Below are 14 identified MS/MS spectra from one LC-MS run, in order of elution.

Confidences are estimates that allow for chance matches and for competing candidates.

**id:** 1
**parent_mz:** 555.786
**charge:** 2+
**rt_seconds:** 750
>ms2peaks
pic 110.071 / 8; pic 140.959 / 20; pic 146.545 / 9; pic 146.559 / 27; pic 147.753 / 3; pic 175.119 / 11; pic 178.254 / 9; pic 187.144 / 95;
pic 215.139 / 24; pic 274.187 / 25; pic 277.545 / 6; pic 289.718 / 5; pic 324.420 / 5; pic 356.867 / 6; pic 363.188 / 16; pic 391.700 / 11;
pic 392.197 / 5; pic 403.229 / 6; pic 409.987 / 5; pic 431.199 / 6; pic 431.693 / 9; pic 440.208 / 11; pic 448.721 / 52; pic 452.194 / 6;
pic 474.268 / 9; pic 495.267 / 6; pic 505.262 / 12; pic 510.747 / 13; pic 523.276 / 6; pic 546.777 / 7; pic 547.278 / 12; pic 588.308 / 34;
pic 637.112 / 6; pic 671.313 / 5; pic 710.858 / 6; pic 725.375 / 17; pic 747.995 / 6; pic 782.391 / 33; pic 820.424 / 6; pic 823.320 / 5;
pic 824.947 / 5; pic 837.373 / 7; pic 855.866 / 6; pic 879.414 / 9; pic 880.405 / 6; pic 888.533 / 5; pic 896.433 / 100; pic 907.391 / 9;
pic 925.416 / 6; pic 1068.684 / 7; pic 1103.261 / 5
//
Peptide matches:
1. TINGHNAEVR, probability 99%
Assignments:
ion	m/z
y1	175.119
y2	274.187
y3	403.229
y4	474.268
y5	588.308
y6	725.375
y6++	363.188
y7	782.391
y7++	391.700
y8	896.433
y8++	448.721
y9++	505.262
b2	215.139
y8-NH3	879.414
y8-NH3++	440.208
a2	187.144
precursor-H2O++	546.777
precursor-NH3++	547.278
H immonium	110.071

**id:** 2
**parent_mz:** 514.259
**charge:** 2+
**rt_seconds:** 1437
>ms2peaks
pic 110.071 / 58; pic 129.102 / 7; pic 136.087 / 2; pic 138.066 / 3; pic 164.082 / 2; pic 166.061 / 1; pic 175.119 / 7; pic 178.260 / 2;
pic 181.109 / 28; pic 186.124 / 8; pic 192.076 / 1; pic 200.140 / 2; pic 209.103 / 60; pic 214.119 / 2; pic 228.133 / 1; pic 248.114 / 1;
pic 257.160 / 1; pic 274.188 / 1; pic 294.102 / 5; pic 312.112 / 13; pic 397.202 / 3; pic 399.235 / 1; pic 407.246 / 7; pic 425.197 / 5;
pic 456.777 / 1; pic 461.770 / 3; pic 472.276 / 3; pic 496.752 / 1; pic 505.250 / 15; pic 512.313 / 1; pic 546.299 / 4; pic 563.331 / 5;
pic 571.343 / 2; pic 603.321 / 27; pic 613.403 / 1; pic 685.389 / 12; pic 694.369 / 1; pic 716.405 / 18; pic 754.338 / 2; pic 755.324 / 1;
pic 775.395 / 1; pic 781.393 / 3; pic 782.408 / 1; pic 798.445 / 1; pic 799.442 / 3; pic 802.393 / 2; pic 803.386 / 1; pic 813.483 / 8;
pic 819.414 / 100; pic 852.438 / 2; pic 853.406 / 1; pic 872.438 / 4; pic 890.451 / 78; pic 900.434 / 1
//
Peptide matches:
1. HACIGGTNVR, probability 99%
Assignments:
ion	m/z
y1	175.119
y2	274.188
y5	546.299
y6	603.321
y7	716.405
y8	819.414
y9	890.451
b2	209.103
b3	312.112
b4	425.197
b8	754.338
b9	853.406
y2-NH3	257.160
y8-NH3	802.393
y9-H2O	872.438
b3-H2O	294.102
a2	181.109
a4	397.202
precursor-H2O++	505.250
int. NV-CO	186.124
int. NV	214.119
int. IGG	228.133
H immonium	110.071

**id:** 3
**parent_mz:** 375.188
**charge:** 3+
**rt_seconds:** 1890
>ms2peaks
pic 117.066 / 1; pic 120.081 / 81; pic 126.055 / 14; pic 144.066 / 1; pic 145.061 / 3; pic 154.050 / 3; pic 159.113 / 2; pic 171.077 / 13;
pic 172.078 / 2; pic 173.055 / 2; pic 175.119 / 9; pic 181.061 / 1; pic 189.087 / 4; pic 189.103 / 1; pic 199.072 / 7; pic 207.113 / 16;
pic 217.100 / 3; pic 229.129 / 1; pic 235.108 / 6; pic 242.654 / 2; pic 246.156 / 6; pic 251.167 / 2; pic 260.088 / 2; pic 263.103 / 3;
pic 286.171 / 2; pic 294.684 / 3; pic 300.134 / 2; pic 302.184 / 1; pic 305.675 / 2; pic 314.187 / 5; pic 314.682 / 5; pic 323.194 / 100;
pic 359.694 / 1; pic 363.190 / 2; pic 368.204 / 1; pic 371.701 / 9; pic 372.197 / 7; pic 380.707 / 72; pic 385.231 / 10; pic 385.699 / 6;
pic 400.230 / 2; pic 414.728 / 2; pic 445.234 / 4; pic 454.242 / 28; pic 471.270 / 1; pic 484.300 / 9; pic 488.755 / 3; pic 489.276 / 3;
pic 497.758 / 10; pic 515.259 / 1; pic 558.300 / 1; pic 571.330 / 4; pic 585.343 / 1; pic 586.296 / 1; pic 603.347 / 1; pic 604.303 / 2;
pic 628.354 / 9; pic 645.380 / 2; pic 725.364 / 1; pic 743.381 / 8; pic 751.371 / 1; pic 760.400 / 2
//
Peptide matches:
1. ESFDGSVRAR, probability 99%
Assignments:
ion	m/z
y1	175.119
y2	246.156
y4++	251.167
y5++	294.684
y6	645.380
y6++	323.194
y7	760.400
y7++	380.707
y8++	454.242
y9++	497.758
y2-NH3	229.129
y3-NH3	385.231
y4-NH3	484.300
y4-NH3++	242.654
y5-NH3	571.330
y5-NH3++	286.171
y6-NH3	628.354
y6-H2O++	314.187
y6-NH3++	314.682
y7-NH3	743.381
y7-H2O++	371.701
y7-NH3++	372.197
y8-H2O++	445.234
y9-H2O++	488.755
b2-H2O	199.072
a2	189.087
int. GS-CO	117.066
int. GS	145.061
int. DG	173.055
int. SF-CO	207.113
int. SF-H2O	217.100
int. SF	235.108
int. DGS	260.088
int. FD	263.103
int. GSVR	400.230
F immonium	120.081

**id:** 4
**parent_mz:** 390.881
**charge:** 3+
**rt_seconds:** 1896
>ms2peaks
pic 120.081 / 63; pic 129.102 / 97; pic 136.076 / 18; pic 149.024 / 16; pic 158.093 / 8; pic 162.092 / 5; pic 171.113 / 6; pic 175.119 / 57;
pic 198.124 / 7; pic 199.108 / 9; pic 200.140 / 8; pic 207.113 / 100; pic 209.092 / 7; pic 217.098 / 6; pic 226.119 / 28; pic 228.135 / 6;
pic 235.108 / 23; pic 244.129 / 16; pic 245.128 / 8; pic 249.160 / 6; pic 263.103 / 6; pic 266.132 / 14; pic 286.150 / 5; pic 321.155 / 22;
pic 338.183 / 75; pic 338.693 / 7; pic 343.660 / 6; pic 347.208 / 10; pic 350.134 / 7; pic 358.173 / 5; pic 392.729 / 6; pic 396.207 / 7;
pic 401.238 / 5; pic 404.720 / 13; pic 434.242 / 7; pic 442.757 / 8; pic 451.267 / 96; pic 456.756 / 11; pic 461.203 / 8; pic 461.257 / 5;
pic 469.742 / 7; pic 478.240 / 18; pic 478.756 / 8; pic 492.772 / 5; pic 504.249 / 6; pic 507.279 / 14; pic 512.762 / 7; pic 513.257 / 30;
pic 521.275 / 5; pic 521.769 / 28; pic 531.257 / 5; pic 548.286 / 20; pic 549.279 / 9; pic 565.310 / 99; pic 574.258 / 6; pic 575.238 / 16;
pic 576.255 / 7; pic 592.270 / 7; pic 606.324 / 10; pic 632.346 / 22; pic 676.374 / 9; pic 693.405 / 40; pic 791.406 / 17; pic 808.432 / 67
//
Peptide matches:
1. KSFDKNLYR, probability 99%
Assignments:
ion	m/z
y1	175.119
y2	338.183
y3	451.267
y4	565.310
y5	693.405
y5++	347.208
y6	808.432
y6++	404.720
y8++	521.769
b5	606.324
y1-NH3	158.093
y2-NH3	321.155
y3-NH3	434.242
y4-NH3	548.286
y5-NH3	676.374
y5-NH3++	338.693
y6-NH3	791.406
y6-NH3++	396.207
y7-NH3++	469.742
y8-H2O++	512.762
y8-NH3++	513.257
b2-H2O	198.124
b2-NH3	199.108
b4-NH3	461.203
int. NL-CO	200.140
int. SF-CO	207.113
int. SF-H2O	217.098
int. NL	228.135
int. SF	235.108
int. DK	244.129
int. FD	263.103
int. SFD	350.134
int. DKN	358.173
F immonium	120.081
Y immonium	136.076

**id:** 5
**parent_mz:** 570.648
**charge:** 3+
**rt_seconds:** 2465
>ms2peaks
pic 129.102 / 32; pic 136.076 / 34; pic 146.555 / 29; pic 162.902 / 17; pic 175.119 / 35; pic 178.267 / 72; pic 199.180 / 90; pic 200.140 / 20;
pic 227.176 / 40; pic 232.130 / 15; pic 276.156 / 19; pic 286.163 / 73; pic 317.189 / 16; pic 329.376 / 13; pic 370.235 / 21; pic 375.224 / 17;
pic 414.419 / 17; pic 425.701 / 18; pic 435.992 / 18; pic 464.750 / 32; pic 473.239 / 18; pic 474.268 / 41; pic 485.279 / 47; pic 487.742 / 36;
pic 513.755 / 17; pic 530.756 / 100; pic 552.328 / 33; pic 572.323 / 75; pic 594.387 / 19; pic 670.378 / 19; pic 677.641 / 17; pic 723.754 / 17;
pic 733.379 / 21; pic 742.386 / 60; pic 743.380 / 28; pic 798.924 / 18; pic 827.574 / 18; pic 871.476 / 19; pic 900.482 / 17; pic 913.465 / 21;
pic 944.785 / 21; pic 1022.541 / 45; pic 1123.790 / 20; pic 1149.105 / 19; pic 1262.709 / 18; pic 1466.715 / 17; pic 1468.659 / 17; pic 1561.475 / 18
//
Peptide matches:
1. IIAKQGGGGGGGSVPGIER, probability 90%
Assignments:
ion	m/z
y1	175.119
y4	474.268
y5++	286.163
y6	670.378
y9	871.476
y10++	464.750
y17++	742.386
y18++	798.924
b2	227.176
y17-NH3	1466.715
y17-H2O++	733.379
b13-H2O	1022.541
a2	199.180

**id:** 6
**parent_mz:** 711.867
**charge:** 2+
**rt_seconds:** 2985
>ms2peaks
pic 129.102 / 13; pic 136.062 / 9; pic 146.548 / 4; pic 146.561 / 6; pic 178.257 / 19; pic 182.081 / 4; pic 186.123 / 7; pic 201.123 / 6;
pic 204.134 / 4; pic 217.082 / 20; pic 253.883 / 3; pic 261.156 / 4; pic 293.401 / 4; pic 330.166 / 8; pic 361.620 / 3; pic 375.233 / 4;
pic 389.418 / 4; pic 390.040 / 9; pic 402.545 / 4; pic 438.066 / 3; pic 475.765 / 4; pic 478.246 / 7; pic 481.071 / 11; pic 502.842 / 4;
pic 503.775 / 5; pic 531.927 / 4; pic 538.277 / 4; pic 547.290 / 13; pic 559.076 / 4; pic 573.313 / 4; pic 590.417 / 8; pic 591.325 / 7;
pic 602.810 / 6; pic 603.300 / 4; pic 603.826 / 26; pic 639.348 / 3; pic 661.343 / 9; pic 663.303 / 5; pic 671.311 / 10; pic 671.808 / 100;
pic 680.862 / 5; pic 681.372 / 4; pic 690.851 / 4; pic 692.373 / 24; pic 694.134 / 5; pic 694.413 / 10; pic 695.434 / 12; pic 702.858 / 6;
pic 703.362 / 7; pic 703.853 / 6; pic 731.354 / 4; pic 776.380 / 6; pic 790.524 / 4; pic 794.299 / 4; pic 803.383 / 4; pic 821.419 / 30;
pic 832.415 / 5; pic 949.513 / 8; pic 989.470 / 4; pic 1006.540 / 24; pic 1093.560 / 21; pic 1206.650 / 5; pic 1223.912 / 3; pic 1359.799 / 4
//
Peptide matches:
1. TDLSGKETICRVT, probability 99%
Assignments:
ion	m/z
y3	375.233
y4	478.246
y5	591.325
y6	692.373
y7	821.419
y8	949.513
y9	1006.540
y9++	503.775
y10	1093.560
y10++	547.290
y11	1206.650
y11++	603.826
y12++	661.343
b2	217.082
b3	330.166
b7	731.354
b8	832.415
b11++	602.810
y2-H2O	201.123
y5-H2O	573.313
y10-H2O++	538.277
precursor-H2O++	702.858
precursor-NH3++	703.362
int. GK	186.123

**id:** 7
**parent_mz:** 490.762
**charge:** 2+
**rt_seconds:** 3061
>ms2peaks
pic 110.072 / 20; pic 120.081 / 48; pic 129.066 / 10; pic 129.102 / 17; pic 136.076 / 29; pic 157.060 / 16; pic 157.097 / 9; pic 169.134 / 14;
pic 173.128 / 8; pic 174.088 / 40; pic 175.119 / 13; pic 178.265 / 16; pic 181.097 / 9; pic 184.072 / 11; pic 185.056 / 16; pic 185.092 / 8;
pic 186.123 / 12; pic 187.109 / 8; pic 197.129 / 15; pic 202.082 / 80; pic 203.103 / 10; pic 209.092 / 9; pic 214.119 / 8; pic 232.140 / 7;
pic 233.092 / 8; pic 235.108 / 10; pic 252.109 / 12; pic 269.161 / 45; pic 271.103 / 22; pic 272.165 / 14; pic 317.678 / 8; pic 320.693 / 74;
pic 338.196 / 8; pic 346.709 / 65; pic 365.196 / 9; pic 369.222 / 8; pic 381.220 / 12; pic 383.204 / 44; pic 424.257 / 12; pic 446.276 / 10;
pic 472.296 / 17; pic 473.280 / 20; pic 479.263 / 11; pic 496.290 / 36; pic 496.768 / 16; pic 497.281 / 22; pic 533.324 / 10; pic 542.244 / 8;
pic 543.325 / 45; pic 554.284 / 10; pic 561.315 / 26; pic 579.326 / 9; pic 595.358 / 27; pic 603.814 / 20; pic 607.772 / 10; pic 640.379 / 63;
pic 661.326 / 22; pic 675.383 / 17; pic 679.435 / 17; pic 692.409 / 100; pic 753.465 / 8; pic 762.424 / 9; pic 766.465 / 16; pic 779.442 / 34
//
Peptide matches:
1. NSSPVINHL, probability 99%
Assignments:
ion	m/z
y2	269.161
y3	383.204
y4	496.290
y5	595.358
y6	692.409
y6++	346.709
y7	779.442
b2	202.082
y3-H2O	365.196
y4-NH3	479.263
y6-NH3	675.383
y6-NH3++	338.196
y7-H2O++	381.220
b2-H2O	184.072
b2-NH3	185.056
b3-H2O	271.103
a2	174.088
int. SP-CO	157.097
int. PV-CO	169.134
int. SP	185.092
int. PV	197.129
int. NH	252.109
int. PVIN	424.257
int. PVINH	561.315
H immonium	110.072

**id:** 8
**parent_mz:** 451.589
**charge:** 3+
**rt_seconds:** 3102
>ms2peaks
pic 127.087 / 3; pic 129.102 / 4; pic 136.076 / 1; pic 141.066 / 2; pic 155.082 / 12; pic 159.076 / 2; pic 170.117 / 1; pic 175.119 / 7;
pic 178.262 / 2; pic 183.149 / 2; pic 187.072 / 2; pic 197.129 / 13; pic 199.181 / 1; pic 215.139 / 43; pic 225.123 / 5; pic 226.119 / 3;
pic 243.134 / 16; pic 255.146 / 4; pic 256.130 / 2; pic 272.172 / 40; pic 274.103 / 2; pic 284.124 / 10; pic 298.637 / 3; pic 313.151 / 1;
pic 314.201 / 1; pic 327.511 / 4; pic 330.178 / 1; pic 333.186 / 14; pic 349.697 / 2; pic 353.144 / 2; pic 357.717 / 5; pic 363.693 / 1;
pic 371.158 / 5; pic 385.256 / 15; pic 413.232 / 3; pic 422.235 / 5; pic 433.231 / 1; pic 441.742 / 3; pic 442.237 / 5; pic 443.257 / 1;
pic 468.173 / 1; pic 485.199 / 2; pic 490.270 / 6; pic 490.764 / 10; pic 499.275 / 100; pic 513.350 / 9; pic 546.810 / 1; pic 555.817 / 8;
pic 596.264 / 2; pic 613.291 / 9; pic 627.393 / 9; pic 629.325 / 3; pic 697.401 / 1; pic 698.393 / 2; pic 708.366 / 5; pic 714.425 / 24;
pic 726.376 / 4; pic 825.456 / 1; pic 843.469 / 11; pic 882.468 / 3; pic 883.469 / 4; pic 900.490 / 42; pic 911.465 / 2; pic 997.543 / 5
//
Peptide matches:
1. ELLPGESNKIPR, probability 99%
Assignments:
ion	m/z
y1	175.119
y2	272.172
y3	385.256
y4	513.350
y5	627.393
y5++	314.201
y6	714.425
y6++	357.717
y7	843.469
y7++	422.235
y8	900.490
y9	997.543
y9++	499.275
y9+++	333.186
y10++	555.817
b2	243.134
y2-NH3	255.146
y6-NH3	697.401
y7-H2O	825.456
y7-H2O++	413.232
y8-NH3	883.469
y8-H2O++	441.742
y8-NH3++	442.237
y9-H2O++	490.270
y9-NH3++	490.764
y10-H2O++	546.810
b2-H2O	225.123
a2	215.139
int. PG-CO	127.087
int. PG	155.082
int. GE-CO	159.076
int. GE	187.072
int. GES	274.103
int. PGE	284.124
int. SNK	330.178
int. PGES	371.158
int. PGESN	485.199
int. PGESNK	613.291

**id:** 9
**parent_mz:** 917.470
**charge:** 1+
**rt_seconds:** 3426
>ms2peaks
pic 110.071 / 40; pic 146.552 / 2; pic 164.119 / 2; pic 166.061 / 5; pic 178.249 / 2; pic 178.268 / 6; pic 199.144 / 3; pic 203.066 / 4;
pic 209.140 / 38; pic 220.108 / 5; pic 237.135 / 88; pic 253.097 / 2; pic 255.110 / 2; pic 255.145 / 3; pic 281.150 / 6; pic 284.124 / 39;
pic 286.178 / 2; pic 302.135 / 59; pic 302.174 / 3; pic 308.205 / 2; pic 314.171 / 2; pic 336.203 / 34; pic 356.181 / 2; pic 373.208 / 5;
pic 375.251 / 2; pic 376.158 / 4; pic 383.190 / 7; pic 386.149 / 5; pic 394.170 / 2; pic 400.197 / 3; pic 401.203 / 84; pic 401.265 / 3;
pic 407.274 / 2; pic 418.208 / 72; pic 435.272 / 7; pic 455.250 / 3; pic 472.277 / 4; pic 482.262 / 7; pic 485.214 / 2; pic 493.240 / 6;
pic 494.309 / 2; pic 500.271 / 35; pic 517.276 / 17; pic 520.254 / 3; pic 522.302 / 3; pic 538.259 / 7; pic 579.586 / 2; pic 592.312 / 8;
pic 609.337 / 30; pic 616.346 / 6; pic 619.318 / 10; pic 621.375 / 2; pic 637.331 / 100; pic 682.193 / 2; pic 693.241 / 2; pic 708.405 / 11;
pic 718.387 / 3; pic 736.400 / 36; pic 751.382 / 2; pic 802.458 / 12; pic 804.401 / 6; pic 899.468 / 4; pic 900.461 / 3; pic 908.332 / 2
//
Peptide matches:
1. DSVVVHVY, probability 99%
Assignments:
ion	m/z
y2	281.150
y3	418.208
y4	517.276
y5	616.346
b2	203.066
b3	302.135
b4	401.203
b5	500.271
b6	637.331
b7	736.400
y3-H2O	400.197
b4-H2O	383.190
b5-H2O	482.262
b6-H2O	619.318
b7-H2O	718.387
a4	373.208
a5	472.277
a6	609.337
a7	708.405
precursor-H2O	899.468
int. VV	199.144
int. VH-CO	209.140
int. VH	237.135
int. SVV	286.178
int. VVH	336.203
int. VVVH	435.272
H immonium	110.071

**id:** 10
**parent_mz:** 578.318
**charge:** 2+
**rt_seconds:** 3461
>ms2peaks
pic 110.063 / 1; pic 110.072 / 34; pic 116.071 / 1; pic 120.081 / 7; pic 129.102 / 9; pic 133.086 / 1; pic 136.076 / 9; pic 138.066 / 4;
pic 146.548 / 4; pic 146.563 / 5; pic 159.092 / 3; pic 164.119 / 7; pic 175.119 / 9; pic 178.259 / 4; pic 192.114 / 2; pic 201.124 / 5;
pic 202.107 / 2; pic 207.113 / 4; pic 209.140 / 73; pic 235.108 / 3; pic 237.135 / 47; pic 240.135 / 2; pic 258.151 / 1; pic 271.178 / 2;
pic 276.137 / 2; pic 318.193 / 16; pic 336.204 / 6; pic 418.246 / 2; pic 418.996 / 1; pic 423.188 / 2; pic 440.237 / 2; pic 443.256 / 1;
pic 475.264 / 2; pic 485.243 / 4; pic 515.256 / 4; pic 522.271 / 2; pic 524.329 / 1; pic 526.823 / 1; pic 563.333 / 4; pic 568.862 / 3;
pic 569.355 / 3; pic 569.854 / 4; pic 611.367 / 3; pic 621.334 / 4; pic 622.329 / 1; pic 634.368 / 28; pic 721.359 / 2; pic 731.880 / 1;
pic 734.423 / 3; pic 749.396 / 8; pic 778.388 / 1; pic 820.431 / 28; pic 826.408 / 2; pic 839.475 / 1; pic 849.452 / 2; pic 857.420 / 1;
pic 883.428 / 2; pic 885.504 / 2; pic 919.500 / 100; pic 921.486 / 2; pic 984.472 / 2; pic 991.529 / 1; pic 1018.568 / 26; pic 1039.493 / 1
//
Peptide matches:
1. HVVADAGAFLR, probability 99%
Assignments:
ion	m/z
y1	175.119
y5	563.333
y6	634.368
y7	749.396
y8	820.431
y9	919.500
y10	1018.568
b2	237.135
b3	336.204
b5	522.271
b8	721.359
y2-NH3	271.178
y3-NH3	418.246
b3-H2O	318.193
a2	209.140
int. GAF	276.137
H immonium	110.072
F immonium	120.081

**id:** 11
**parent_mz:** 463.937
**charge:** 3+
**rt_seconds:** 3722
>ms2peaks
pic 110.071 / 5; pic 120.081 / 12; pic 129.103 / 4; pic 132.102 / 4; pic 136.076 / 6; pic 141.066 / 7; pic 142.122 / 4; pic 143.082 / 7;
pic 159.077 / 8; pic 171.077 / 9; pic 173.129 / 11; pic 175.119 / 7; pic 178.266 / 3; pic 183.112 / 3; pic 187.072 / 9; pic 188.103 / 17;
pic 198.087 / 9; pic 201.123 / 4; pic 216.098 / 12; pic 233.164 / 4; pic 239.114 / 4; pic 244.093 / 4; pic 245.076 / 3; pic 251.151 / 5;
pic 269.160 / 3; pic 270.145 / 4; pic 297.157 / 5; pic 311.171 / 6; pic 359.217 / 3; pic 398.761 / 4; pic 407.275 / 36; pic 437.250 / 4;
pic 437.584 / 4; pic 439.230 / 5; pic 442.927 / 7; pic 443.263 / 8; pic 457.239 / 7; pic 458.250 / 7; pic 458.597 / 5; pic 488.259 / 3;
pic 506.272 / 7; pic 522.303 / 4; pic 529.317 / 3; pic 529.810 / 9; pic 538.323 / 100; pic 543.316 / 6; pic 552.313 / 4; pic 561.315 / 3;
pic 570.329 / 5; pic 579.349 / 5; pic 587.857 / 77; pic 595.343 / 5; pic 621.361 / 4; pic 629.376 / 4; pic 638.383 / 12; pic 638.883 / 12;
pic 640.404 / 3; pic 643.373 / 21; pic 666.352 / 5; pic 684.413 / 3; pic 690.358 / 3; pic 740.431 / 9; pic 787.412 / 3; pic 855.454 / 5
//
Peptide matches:
1. NTVFDAKRLIGR, probability 90%
Assignments:
ion	m/z
y1	175.119
y7++	407.275
y9++	538.323
y9+++	359.217
y10++	587.857
y11++	638.383
b2	216.098
y7-NH3++	398.761
y9-H2O++	529.317
y9-NH3++	529.810
y10-NH3++	579.349
y11-H2O++	629.376
b2-H2O	198.087
b3-H2O	297.157
a2	188.103
int. DA-CO	159.077
int. TV-CO	173.129
int. TV-H2O	183.112
int. DA	187.072
int. TV	201.123
F immonium	120.081
y11++ isotope	638.883
Looks chimeric with: RVYSPPEWISR, 3+, precursor 463.91. Ions: b4 506.272, y4 561.315, y5 690.358, y6 787.412

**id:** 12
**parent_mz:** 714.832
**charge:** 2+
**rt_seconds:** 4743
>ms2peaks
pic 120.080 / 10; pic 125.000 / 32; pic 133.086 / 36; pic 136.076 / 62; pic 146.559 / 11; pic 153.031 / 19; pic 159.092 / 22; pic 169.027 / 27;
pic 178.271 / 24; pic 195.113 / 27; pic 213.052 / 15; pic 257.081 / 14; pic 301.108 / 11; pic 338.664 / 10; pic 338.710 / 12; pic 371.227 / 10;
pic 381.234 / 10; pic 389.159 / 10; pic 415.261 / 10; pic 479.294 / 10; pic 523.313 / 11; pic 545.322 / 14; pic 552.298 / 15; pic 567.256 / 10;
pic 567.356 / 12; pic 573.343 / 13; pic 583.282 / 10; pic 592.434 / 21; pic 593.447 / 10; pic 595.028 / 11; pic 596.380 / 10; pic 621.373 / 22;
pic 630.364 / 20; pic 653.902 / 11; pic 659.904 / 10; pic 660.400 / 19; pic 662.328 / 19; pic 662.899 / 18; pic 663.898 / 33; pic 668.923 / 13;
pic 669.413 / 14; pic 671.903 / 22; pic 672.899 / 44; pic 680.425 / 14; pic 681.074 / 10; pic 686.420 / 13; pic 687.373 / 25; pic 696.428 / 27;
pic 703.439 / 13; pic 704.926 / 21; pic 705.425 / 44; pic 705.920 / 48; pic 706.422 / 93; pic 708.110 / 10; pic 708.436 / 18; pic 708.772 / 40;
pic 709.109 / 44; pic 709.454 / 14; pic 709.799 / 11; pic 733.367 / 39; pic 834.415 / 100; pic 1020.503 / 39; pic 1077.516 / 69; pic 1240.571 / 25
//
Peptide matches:
1. STYGWTANMERI, probability 99%
Assignments:
ion	m/z
y5	662.328
y6	733.367
y7	834.415
y8	1020.503
y9	1077.516
y10	1240.571
Y immonium	136.076
W immonium	159.092

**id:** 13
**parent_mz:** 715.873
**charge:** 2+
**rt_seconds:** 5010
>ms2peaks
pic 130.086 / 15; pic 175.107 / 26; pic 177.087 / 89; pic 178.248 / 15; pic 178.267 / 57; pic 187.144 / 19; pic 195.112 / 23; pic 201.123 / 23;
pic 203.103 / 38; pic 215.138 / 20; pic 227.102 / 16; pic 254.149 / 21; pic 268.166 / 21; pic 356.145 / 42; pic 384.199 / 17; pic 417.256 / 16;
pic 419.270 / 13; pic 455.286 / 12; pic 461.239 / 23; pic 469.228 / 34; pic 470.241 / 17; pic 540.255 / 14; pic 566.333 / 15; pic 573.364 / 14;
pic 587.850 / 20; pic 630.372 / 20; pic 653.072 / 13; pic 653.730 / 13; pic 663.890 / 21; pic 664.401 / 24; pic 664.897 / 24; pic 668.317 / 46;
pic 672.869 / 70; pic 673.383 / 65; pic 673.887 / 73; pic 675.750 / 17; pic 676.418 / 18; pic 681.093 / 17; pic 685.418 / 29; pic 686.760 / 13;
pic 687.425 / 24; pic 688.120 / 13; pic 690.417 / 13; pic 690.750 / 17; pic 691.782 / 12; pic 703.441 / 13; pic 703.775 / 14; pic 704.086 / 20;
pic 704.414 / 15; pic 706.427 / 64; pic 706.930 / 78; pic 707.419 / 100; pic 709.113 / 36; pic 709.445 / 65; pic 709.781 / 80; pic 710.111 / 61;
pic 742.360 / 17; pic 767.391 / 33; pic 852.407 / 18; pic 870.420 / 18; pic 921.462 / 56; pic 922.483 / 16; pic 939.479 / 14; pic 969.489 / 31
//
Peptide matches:
1. TTPEEIAQVATISA, probability 90%
Assignments:
ion	m/z
y2	177.087
b2	203.103
b7	742.360
b8	870.420
b9	969.489
b8-H2O	852.407
a2	175.107

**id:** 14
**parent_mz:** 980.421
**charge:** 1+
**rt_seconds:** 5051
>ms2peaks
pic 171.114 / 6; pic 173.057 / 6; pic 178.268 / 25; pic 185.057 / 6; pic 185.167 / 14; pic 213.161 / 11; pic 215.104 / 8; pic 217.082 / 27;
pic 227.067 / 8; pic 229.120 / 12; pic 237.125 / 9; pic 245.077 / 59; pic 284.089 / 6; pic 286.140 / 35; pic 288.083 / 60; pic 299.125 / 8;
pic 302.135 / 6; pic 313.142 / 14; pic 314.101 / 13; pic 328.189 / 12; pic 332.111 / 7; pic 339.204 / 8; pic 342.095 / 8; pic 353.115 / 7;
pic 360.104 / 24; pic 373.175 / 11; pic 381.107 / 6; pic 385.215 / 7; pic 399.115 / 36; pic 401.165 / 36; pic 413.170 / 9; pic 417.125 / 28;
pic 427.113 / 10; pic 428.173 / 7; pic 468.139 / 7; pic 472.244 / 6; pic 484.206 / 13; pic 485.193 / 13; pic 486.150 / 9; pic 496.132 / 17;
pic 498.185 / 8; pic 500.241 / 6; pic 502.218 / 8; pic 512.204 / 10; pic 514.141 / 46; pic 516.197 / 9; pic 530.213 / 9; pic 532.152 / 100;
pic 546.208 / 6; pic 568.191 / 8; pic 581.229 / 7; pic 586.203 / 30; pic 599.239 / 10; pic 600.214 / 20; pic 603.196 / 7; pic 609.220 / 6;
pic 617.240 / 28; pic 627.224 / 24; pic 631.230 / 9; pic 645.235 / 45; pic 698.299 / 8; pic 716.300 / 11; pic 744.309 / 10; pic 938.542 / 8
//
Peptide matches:
1. DEDGDLVAF, probability 99%
Assignments:
ion	m/z
y2	237.125
b2	245.077
b3	360.104
b4	417.125
b5	532.152
b6	645.235
b7	744.309
b4-H2O	399.115
b5-H2O	514.141
b6-H2O	627.224
a2	217.082
a3	332.111
a6	617.240
int. GDL	286.140
int. DGD	288.083
int. DLV	328.189
int. DGDL	401.165

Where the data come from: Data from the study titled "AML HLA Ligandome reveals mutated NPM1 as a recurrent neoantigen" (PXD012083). The sample is from Homo sapiens. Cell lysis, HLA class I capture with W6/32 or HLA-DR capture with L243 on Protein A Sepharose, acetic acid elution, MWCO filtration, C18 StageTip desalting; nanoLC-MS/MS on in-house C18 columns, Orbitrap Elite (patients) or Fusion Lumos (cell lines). Recorded for this sample: clinical group: acute myeloid leukemia; extract: HLA-bound peptides (immunoprecipitation). No protease was added before measurement. For these spectra the fragmentation method was HCD.